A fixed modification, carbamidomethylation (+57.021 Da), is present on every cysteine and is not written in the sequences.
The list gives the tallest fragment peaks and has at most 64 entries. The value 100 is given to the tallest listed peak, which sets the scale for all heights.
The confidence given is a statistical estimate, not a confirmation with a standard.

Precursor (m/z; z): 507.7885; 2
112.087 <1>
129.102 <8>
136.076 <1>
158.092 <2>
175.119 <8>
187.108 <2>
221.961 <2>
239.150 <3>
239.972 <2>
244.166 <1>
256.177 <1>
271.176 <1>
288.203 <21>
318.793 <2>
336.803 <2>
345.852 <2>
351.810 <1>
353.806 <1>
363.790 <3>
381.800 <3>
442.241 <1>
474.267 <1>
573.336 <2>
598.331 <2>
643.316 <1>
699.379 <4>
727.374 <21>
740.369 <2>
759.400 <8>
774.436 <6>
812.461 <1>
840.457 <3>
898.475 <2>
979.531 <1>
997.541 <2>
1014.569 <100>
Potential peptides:
#1 VRGEVGEIR (confidence 99%)
Molecular formula: C42H75N15O14; Calculated mass: 1013.5618 Da; Matched intensity: 81%; Cleavages seen: 6 of 8; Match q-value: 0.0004; Neutral mass: 1013.562 Da; Residues the ladder does not order: V1-R2, G3-E4
Fragment assignments:
| m/z | ion |
|---|---|
| 112.087 | Imm-R-17 |
| 158.092 | y1-17 |
| 175.119 | y1 |
| 239.150 | b2-17 |
| 256.177 | b2 |
| 271.176 | y2-17 |
| 288.203 | y2 |
| 442.241 | b4 |
| 474.267 | y4 |
| 573.336 | y5 |
| 598.331 | b6 |
| 699.379 | a7 |
| 727.374 | b7 |
| 759.400 | y7 |
| 812.461 | a8 |
| 840.457 | b8 |
| 898.475 | y8-17 |
| 1014.569 | precursor |

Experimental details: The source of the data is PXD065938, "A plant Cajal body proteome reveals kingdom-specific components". This sample is of Nicotiana benthamiana origin. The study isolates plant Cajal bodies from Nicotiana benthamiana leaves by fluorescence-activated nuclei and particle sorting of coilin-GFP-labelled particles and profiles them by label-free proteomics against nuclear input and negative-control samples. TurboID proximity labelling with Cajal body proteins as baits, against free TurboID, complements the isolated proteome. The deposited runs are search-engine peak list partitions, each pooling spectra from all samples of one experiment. The sample: material: leaf; extract: streptavidin-enriched biotinylated proteins; treatment: biotin labelling; method: Q Exactive HF, top7; pooled peak list. Protein digestion was performed with trypsin. These are deconvoluted peaks, so an ion of higher charge, the precursor included, can appear at its 1+ m/z.